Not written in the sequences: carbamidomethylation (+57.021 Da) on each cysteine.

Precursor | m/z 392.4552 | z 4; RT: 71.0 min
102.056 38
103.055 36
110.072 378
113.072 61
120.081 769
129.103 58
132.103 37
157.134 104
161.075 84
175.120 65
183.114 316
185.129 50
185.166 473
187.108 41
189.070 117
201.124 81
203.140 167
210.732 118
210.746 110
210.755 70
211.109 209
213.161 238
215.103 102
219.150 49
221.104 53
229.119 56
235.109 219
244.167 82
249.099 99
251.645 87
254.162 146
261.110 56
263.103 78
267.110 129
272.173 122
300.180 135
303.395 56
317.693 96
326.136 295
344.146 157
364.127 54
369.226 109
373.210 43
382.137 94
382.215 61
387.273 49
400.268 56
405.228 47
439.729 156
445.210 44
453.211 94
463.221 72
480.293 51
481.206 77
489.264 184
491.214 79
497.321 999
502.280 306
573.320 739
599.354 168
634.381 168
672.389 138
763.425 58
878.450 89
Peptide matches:
* EVDFVVDEHPRPK - secure
PTMs: none
Calculated mass: 1565.7838 Da
Error: +5.0 ppm
Matched intensity: 55%
Cleavages seen: 10 of 12
Protein match: HL08109p (Acaa, Q9VL70)
Protein positions: 216-228
Protein's organism: Drosophila melanogaster
Order not shown by the fragments: E1-V2, P12-K13
Assignments: 244.167 = y2, 400.268 = y3, 497.321 = y4, 634.381 = y5, 317.693 = y5^2, 763.425 = y6, 382.215 = y6^2, 878.450 = y7, 439.729 = y7^2, 489.264 = y8^2, 229.119 = b2, 344.146 = b3, 491.214 = b4, 129.103 = y1-H2O, 480.293 = y4-NH3, 373.210 = y6-H2O^2, 211.109 = b2-H2O, 326.136 = b3-H2O, 102.056 = a1, 201.124 = a2, 463.221 = a4, 187.108 = int(VD-CO), 215.103 = int(VD), 235.109 = int(DF-CO), 249.099 = int(EH-H2O), 254.162 = int(PR), 263.103 = int(DF), 267.110 = int(EH), 364.127 = int(DEH-H2O), 382.137 = int(DEH), 481.206 = int(VDEH), 110.072 = imm(H), 120.081 = imm(F)
Likely interfering peptide: LVAPMVR, charge 2, m/z 393.24; its peaks: 175.120 = y1, 213.161 = b2, 405.228 = y3, 502.280 = y4, 573.320 = y5, 672.389 = y6

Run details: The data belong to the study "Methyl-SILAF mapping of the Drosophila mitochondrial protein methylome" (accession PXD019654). Species sampled: Drosophila melanogaster. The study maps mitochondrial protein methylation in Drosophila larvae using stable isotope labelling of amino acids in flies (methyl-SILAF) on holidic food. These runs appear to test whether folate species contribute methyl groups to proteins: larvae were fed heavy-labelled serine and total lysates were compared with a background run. The protease used was trypsin. MS2 fragmentation method: HCD.